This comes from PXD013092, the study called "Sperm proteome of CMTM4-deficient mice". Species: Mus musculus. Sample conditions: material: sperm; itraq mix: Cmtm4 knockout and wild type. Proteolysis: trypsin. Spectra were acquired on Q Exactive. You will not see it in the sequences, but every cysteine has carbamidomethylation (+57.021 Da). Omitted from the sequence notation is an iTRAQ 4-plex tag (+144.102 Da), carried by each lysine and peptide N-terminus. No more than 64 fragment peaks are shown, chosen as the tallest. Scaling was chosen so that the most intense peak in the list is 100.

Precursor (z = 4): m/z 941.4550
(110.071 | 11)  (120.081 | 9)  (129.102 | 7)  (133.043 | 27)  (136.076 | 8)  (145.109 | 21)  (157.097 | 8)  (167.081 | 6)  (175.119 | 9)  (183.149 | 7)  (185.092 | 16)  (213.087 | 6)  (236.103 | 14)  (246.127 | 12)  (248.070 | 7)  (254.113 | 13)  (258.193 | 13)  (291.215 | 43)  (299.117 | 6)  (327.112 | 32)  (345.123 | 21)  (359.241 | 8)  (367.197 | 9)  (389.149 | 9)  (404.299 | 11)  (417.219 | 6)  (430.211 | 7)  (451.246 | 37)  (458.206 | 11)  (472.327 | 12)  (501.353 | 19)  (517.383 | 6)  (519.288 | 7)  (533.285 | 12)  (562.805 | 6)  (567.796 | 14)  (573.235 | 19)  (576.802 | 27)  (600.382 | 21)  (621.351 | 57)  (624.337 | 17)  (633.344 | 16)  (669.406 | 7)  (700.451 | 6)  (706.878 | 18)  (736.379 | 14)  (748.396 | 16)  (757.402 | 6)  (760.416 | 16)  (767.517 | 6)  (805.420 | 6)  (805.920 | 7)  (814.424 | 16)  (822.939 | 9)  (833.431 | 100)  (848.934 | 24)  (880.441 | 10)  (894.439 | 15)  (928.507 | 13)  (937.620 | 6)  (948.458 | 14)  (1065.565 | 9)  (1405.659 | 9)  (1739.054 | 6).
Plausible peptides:
1) ITLQCPAHSLFTNCLPSCLPSCLDPDGLCK [99%]
Modified residues: only the fixed ones
Elemental formula: C155[13C]6H260N42[15N]2O49S5
Monoisotopic mass: 3761.7951 Da
Precursor error: -1.1 ppm
Backbone bonds with an ion: 20 of 29
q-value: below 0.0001
Observed mass: 3761.791 Da
Order taken from the database: P6-A7, L15-L19, P20-L23, G27-L28
Labelled peaks: 291.215 (y1), 451.246 (y2), 621.351 (y4), 736.379 (y5), 833.431 (y6), 417.219 (y6 2+), 948.458 (y7), 1405.659 (y11), 258.193 (b1), 359.241 (b2), 472.327 (b3), 600.382 (b4), 760.416 (b5), 928.507 (b7), 1065.565 (b8), 533.285 (b8 2+), 576.802 (b9 2+), 633.344 (b10 2+), 706.878 (b11 2+), 757.402 (b12 2+), 814.424 (b13 2+), 894.439 (b14 2+), 567.796 (b9-H2O 2+), 624.337 (b10-H2O 2+), 748.396 (b12-H2O 2+), 805.420 (b13-H2O 2+), 157.097 (PS-CO internal), 167.081 (PS-H2O internal), 185.092 (PS internal), 213.087 (DP internal), 248.070 (SC internal), 327.112 (PSC-H2O internal), 345.123 (PSC internal), 389.149 (CLD internal), 458.206 (CLPS internal), 573.235 (PSCLD internal), 110.071 (immonium H), 120.081 (immonium F), 133.043 (immonium C(cam)), 145.109 (cleaved tag), 805.920 (b13-H2O 2+ M+1)